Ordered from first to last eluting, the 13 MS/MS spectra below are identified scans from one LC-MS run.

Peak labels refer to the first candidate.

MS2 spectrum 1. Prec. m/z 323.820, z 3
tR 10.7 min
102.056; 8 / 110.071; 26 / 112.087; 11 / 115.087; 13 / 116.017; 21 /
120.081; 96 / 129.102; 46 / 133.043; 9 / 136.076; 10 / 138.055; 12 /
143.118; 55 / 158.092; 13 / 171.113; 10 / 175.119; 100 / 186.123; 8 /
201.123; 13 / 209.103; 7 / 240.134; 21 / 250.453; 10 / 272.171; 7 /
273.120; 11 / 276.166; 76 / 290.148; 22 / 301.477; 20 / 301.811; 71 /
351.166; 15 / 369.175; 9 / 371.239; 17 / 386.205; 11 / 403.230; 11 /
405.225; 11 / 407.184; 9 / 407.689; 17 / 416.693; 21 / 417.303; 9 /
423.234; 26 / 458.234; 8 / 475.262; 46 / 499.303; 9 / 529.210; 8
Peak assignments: 175.12 = y1, 276.17 = y2, 423.23 = y3, 158.09 = y1-NH3, 405.23 = y3-H2O, 240.13 = b2-H2O, 369.18 = b3-H2O, 529.21 = b4-H2O, 102.06 = a1, 112.09 = immonium R-NH3, 120.08 = immonium F, 133.04 = immonium C(cam)
ID: EKEC[Carbamidomethyl]FTR
Estimated confidence: 0.95
Calculated mass: 968.4386 Da
Intensity explained: 42%
Neutral mass: 968.438 Da

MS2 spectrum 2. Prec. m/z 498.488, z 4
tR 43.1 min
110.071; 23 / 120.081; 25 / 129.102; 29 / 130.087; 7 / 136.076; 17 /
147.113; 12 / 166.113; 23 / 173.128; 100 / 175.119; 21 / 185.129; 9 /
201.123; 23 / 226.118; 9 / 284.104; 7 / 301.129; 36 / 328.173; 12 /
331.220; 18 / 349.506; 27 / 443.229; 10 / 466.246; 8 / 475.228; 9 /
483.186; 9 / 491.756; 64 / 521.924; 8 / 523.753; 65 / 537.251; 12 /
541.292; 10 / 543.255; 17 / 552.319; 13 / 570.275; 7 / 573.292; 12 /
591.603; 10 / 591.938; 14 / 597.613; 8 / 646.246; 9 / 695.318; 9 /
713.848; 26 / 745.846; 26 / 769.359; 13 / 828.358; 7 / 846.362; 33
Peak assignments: 175.12 = y1, 331.22 = y2, 166.11 = y2^2, 475.23 = y7^2, 523.75 = y8^2, 349.51 = y8^3, 573.29 = y9^2, 695.32 = y11^2, 745.85 = y12^2, 543.26 = y13^3, 597.61 = y14^3, 201.12 = b2, 846.36 = b7, 443.23 = y7-CH4SO^2, 491.76 = y8-CH4SO^2, 541.29 = y9-CH4SO^2, 713.85 = y12-CH4SO^2, 828.36 = b7-H2O, 173.13 = a2, 226.12 = int. PQ, 301.13 = int. YH, 483.19 = int. HTED, 110.07 = immonium H, 136.08 = immonium Y
ID: SLYHTEDVPQEM[Oxidation]VDRR
Estimated confidence: 0.99
Calculated mass: 1989.9214 Da
Intensity explained: 75%
Neutral mass: 1989.923 Da

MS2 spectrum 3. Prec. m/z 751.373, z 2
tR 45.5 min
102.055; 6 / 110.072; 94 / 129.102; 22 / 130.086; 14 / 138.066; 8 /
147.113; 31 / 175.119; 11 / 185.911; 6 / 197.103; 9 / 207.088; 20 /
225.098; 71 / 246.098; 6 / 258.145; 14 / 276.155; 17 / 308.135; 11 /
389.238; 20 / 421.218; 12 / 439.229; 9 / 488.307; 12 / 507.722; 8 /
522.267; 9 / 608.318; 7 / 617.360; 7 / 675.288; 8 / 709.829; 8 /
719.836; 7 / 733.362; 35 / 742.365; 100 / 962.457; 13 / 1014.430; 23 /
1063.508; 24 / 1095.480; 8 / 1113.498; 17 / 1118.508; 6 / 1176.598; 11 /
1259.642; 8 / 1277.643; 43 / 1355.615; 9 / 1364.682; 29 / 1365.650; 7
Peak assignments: 147.11 = y1, 276.16 = y2, 389.24 = y3, 488.31 = y4, 962.46 = y8, 1063.51 = y9, 1176.60 = y10, 1277.64 = y11, 1364.68 = y12, 225.10 = b2, 439.23 = b4, 1014.43 = b9, 507.72 = b9^2, 1113.50 = b10, 1355.62 = b12, 129.10 = y1-H2O, 130.09 = y1-NH3, 258.15 = y2-H2O, 1259.64 = y11-H2O, 207.09 = b2-H2O, 308.14 = b3-H2O, 421.22 = b4-H2O, 522.27 = b5-H2O, 1095.48 = b10-H2O, 197.10 = a2, 742.37 = parent-H2O^2, 102.06 = immonium E, 110.07 = immonium H
ID: HSTITSEEEVLEK
Estimated confidence: 0.99
Calculated mass: 1500.7308 Da
Intensity explained: 85%
Neutral mass: 1500.731 Da

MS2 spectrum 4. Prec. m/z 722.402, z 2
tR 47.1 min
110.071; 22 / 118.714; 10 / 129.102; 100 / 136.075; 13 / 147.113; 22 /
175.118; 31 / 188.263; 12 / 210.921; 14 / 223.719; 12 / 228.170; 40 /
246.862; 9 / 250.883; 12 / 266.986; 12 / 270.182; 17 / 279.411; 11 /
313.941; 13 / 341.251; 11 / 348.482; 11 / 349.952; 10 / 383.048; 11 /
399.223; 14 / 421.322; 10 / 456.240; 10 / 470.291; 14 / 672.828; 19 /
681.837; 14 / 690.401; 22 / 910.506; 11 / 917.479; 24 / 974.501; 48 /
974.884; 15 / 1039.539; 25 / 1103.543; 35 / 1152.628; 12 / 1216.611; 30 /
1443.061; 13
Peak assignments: 175.12 = y1, 917.48 = y9, 974.50 = y10, 1103.54 = y11, 1216.61 = y12, 228.17 = b2, 341.25 = b3, 470.29 = b4, 910.51 = y10-CH4SO, 1039.54 = y11-CH4SO, 1152.63 = y12-CH4SO, 690.40 = parent-CH4SO^2
ID: VKIEGPAAGVM[Oxidation]TVR
Estimated confidence: 0.90
Calculated mass: 1442.7915 Da
Intensity explained: 43%
Neutral mass: 1442.789 Da

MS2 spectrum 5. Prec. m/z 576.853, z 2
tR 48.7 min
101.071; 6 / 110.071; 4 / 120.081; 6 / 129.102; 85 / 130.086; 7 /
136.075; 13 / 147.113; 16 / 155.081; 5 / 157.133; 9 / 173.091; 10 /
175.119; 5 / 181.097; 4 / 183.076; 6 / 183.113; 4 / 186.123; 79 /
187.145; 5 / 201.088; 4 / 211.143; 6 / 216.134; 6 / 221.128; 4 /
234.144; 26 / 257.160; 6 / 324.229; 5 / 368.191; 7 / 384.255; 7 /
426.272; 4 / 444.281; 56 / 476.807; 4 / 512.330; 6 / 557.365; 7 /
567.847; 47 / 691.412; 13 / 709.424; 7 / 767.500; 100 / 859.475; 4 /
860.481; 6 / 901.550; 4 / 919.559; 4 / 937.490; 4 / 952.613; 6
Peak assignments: 147.11 = y1, 234.14 = y2, 444.28 = y4, 557.37 = y5, 767.50 = y7, 384.26 = y7^2, 952.61 = y9, 476.81 = y9^2, 512.33 = y10^2, 201.09 = b2, 709.42 = b7, 919.56 = b9, 129.10 = y1-H2O, 130.09 = y1-NH3, 216.13 = y2-H2O, 426.27 = y4-H2O, 183.08 = b2-H2O, 368.19 = b4-H2O, 691.41 = b7-H2O, 901.55 = b9-H2O, 173.09 = a2, 567.85 = parent-H2O^2, 186.12 = int. GK, 211.14 = int. PL, 257.16 = int. AGK, 324.23 = int. PLL
ID: EAGKPLLPLSK
Estimated confidence: 0.99
Calculated mass: 1151.6914 Da
Intensity explained: 87%
Neutral mass: 1151.691 Da

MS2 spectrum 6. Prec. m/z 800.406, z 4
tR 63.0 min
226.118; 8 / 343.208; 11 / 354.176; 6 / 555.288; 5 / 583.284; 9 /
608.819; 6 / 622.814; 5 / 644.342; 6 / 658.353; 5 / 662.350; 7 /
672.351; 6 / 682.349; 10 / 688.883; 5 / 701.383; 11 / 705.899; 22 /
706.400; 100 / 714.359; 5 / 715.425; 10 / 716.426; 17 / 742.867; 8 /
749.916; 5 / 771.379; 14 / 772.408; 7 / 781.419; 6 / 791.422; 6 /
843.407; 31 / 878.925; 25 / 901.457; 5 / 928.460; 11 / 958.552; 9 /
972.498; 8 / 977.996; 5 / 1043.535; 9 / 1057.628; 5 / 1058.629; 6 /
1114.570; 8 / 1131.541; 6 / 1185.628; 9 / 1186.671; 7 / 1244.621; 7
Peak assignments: 701.38 = y6, 901.46 = y8, 972.50 = y9, 1043.54 = y10, 1114.57 = y11, 714.36 = y16^2, 742.87 = y17^2, 771.38 = y18^2, 843.41 = y20^2, 878.93 = y21^2, 928.46 = y22^2, 978.00 = y23^2, 662.35 = b6, 1131.54 = b13, 1244.62 = b14, 622.81 = b14^2, 672.35 = b15^2, 644.34 = b6-H2O
ID: EKFASVPSGGGGGIVVASGGGGGGAAAAAEAPKAEEK
Estimated confidence: 0.90
Calculated mass: 3197.5953 Da
Intensity explained: 39%
Neutral mass: 3197.595 Da

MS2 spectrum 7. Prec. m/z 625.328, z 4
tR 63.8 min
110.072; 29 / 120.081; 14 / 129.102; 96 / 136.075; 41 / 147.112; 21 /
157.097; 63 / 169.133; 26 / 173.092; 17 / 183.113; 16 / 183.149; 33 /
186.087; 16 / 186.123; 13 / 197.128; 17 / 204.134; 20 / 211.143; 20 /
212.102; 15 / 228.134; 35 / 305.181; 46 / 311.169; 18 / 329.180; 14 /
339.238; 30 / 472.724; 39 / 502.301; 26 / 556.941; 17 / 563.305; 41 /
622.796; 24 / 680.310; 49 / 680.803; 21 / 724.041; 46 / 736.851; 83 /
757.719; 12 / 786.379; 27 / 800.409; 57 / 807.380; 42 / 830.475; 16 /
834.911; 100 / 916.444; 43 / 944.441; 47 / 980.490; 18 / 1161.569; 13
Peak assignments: 147.11 = y1, 204.13 = y2, 305.18 = y3, 807.38 = y9, 944.44 = y10, 472.72 = y10^2, 622.80 = y13^2, 680.31 = y14^2, 736.85 = y15^2, 786.38 = y16^2, 834.91 = y17^2, 556.94 = y17^3, 916.44 = y18^2, 980.49 = y19^2, 724.04 = y21^3, 757.72 = y22^3, 800.41 = y24^3, 157.10 = b2, 228.13 = b3, 329.18 = b4, 830.48 = b8, 186.12 = y2-H2O, 311.17 = b4-H2O, 129.10 = a2, 169.13 = int. PV-CO, 173.09 = int. AT, 183.15 = int. PI-CO, 197.13 = int. PV, 211.14 = int. PI, 339.24 = int. PIK, 502.30 = int. PIKY, 110.07 = immonium H, 136.08 = immonium Y
ID: VGATPIKYPVIDNSVHGSVSGDTGK
Estimated confidence: 0.99
Calculated mass: 2497.2813 Da
Intensity explained: 90%
Neutral mass: 2497.283 Da

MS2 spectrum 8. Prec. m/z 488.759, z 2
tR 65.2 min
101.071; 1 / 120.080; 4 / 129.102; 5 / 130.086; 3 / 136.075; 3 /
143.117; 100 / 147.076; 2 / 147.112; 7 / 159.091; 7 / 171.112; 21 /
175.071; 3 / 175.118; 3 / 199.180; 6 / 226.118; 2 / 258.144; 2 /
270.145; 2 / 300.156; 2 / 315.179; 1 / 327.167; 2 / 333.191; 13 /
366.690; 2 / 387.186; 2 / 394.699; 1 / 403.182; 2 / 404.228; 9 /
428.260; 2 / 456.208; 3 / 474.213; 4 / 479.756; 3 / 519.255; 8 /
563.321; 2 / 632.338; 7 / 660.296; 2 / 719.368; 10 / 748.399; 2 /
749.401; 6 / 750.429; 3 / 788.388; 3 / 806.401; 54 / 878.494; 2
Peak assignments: 147.11 = y1, 333.19 = y2, 404.23 = y3, 519.26 = y4, 632.34 = y5, 719.37 = y6, 806.40 = y7, 171.11 = b2, 258.14 = b3, 129.10 = y1-H2O, 130.09 = y1-NH3, 315.18 = y2-H2O, 788.39 = y7-H2O, 394.70 = y7-H2O^2, 327.17 = b4-H2O, 143.12 = a2, 479.76 = parent-H2O^2, 147.08 = int. SS-CO, 175.07 = int. SS, 300.16 = int. LDA, 387.19 = int. SLDA, 403.18 = int. SSLD, 159.09 = immonium W
ID: GISSLDAWK
Estimated confidence: 0.99
Calculated mass: 975.5025 Da
Intensity explained: 85%
Neutral mass: 975.503 Da

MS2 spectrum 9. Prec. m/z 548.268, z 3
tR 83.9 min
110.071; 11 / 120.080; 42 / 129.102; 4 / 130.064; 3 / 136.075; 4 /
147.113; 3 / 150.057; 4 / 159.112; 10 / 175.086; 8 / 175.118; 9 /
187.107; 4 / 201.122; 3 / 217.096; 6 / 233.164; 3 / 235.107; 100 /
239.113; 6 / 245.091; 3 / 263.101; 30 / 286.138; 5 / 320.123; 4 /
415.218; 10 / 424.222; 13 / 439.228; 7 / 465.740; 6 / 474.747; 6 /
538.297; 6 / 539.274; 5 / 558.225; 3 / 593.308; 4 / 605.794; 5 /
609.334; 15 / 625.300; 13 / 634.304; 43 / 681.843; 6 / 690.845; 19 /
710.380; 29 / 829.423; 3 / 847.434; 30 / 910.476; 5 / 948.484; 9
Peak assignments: 175.12 = y1, 439.23 = y3, 538.30 = y4, 609.33 = y5, 710.38 = y6, 847.43 = y7, 424.22 = y7^2, 948.48 = y8, 474.75 = y8^2, 605.79 = y10^2, 634.30 = y11^2, 690.85 = y12^2, 263.10 = b2, 829.42 = y7-H2O, 415.22 = y7-H2O^2, 465.74 = y8-H2O^2, 539.27 = y9-H2O^2, 625.30 = y11-H2O^2, 681.84 = y12-H2O^2, 245.09 = b2-H2O, 235.11 = a2, 201.12 = int. VT, 239.11 = int. TH, 286.14 = int. IGD, 320.12 = int. GDF, 110.07 = immonium H, 120.08 = immonium F, 136.08 = immonium Y
ID: DFIGDFTHTAVTYR
Estimated confidence: 0.99
Calculated mass: 1641.7787 Da
Intensity explained: 88%
Neutral mass: 1641.782 Da

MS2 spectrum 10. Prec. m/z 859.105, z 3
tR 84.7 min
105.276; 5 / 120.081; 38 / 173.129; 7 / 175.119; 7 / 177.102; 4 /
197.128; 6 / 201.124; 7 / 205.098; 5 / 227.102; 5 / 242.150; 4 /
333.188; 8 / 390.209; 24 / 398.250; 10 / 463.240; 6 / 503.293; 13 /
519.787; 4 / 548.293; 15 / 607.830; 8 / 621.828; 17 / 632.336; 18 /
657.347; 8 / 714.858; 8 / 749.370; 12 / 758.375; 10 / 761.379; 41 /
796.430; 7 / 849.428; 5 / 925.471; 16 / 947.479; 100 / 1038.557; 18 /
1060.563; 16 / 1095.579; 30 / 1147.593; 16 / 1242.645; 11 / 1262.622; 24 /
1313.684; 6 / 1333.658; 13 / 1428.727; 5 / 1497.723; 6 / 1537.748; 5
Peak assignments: 175.12 = y1, 333.19 = y3, 390.21 = y4, 503.29 = y5, 632.34 = y6, 761.38 = y7, 947.48 = y9, 1060.56 = y10, 1147.59 = y11, 1262.62 = y12, 1333.66 = y13, 1537.75 = y15, 242.15 = b2, 398.25 = b3, 796.43 = b7, 925.47 = b8, 463.24 = b8^2, 1038.56 = b9, 519.79 = b9^2, 1095.58 = b10, 548.29 = b10^2, 1242.65 = b11, 621.83 = b11^2, 1313.68 = b12, 657.35 = b12^2, 714.86 = b13^2, 758.38 = b14^2, 1497.72 = b14-H2O, 749.37 = b14-H2O^2, 849.43 = b16-H2O^2, 173.13 = int. SI-CO, 177.10 = int. GF-CO, 201.12 = int. SI, 205.10 = int. GF, 120.08 = immonium F
ID: LQRPSVDELGFADSISVEEIGGTR
Estimated confidence: 0.99
Calculated mass: 2574.2926 Da
Intensity explained: 95%
Neutral mass: 2574.293 Da

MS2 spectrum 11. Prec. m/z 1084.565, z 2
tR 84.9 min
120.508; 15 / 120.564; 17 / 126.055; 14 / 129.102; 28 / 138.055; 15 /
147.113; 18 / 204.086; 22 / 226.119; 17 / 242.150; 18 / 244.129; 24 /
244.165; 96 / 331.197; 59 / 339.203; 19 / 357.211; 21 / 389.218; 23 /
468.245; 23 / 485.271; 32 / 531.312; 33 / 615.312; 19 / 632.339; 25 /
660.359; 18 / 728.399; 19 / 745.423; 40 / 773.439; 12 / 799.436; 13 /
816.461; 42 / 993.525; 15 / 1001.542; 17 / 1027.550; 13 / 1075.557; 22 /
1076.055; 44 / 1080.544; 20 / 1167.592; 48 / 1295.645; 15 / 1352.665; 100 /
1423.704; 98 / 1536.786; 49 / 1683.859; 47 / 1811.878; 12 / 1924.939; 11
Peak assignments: 147.11 = y1, 244.17 = y2, 331.20 = y3, 531.31 = y5, 660.36 = y6, 773.44 = y7, 993.53 = y9, 1167.59 = y11, 1295.65 = y12, 1352.67 = y13, 1423.70 = y14, 1536.79 = y15, 1683.86 = y16, 244.13 = b2, 357.21 = b3, 485.27 = b4, 632.34 = b5, 745.42 = b6, 816.46 = b7, 1001.54 = b9, 129.10 = y1-H2O, 226.12 = b2-H2O, 339.20 = b3-H2O, 468.25 = b4-NH3, 615.31 = b5-NH3, 728.40 = b6-NH3, 799.44 = b7-NH3, 1075.56 = parent-H2O^2, 1076.06 = parent-NH3^2, 242.15 = int. LQ, 389.22 = int. LQF
ID: DKLQFLAGQSSGYLESLSPK
Estimated confidence: 0.99
Calculated mass: 2167.1161 Da
Intensity explained: 88%
Neutral mass: 2167.115 Da

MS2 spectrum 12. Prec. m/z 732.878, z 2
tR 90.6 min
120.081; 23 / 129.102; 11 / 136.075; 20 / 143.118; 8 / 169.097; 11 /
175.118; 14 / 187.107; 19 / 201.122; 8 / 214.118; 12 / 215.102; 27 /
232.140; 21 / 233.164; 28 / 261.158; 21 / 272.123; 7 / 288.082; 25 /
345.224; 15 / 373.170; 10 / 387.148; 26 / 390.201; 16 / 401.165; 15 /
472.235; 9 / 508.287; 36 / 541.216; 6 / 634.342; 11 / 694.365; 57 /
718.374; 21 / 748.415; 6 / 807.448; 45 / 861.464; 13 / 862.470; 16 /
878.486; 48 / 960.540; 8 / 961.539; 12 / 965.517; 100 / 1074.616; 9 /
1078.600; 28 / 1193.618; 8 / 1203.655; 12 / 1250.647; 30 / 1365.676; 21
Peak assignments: 175.12 = y1, 232.14 = y2, 345.22 = y3, 508.29 = y4, 694.37 = y5, 807.45 = y6, 878.49 = y7, 965.52 = y8, 1078.60 = y9, 1193.62 = y10, 1250.65 = y11, 1365.68 = y12, 215.10 = b2, 272.12 = b3, 387.15 = b4, 861.46 = y7-NH3, 187.11 = a2, 201.12 = int. LS, 288.08 = int. DGD, 373.17 = int. GDLS, 401.17 = int. DGDL, 136.08 = immonium Y
ID: VDGDLSALWYLGR
Estimated confidence: 0.99
Calculated mass: 1463.7409 Da
Intensity explained: 71%
Neutral mass: 1463.741 Da

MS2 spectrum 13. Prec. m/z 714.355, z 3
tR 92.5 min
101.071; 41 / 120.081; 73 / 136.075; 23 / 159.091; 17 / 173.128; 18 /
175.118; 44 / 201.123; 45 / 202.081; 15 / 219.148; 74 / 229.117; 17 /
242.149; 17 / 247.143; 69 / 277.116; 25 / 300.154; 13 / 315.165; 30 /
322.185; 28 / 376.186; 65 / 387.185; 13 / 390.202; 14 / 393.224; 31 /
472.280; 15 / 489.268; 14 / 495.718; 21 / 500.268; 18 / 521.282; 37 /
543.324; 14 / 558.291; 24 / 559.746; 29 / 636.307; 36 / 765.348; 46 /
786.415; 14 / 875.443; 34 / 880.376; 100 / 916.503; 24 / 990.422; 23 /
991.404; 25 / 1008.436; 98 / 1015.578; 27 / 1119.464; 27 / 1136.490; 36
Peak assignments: 175.12 = y1, 472.28 = y4, 543.32 = y5, 786.42 = y7, 558.29 = y10^2, 229.12 = b2, 1008.44 = b8-H2O, 201.12 = a2, 159.09 = immonium W
ID: IDM[Oxidation]EWVHVLSEGWASPLR
Estimated confidence: 0.90
Calculated mass: 2140.0412 Da
Intensity explained: 22%
Neutral mass: 2140.043 Da

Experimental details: Sample: Marchantia polymorpha. Experimental condition: run type: fraction series; material: thallus with rhizoids; pooled conditions: Tak-1, Tak-2, Mpfer-1, Mpmri-1; extract: strong cation exchange fractionation; fraction: SCX fraction 8. Digestion: trypsin. Spectra from Q Exactive Plus, fragmentation method HCD.